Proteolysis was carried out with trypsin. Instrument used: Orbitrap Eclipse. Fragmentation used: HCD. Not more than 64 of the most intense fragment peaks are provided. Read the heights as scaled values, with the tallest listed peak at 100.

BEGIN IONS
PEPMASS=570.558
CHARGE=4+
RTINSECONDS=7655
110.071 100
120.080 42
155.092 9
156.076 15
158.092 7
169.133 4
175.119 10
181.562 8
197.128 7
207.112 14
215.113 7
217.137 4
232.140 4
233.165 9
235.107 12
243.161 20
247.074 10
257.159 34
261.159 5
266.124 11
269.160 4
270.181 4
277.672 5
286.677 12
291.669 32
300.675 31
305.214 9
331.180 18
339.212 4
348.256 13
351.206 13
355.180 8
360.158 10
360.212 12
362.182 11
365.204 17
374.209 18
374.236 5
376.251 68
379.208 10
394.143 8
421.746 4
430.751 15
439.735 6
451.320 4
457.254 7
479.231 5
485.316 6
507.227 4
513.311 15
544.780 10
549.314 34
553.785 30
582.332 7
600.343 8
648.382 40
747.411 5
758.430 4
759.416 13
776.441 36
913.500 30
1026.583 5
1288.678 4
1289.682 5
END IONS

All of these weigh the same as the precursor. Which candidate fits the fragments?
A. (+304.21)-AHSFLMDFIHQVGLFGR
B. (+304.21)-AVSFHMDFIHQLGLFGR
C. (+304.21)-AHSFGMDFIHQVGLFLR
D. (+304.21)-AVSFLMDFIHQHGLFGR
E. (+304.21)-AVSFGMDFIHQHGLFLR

Choice A, (+304.21)-AHSFLMDFIHQVGLFGR. b and y ions matched in the spectrum: 19 for A, 5 for B, 8 for C, 5 for D and 2 for E.

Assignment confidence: 0.99
Assigned peaks:
  110.07 immonium H
  120.08 immonium F
  158.09 y1-NH3
  175.12 y1
  207.11 int. SF-CO
  215.11 y2-NH3
  232.14 y2
  233.17 int. FL-CO
  235.11 int. SF
  247.07 int. MD
  257.16 b2 2+
  261.16 int. FL
  266.12 int. HQ
  270.18 int. VGL
  291.67 b3-H2O 2+
  300.68 b3 2+
  305.21 whole tag
  348.26 a1
  360.16 int. LMD
  362.18 y3-NH3
  365.20 b4-H2O 2+
  374.21 b4 2+
  376.25 b1
  379.21 y3
  394.14 int. MDF
  421.75 b5-H2O 2+
  430.75 b5 2+
  457.25 y8 2+
  479.23 int. SFLM
  485.32 a2
  507.23 int. FLMD
  513.31 b2
  544.78 b7-H2O 2+
  549.31 y5
  553.79 b7 2+
  582.33 b3-H2O
  600.34 b3
  648.38 y6
  747.41 b4
  759.42 y7-NH3
  776.44 y7
  913.50 y8
  1026.58 y9
  1288.68 y11
  1289.68 y11 M+1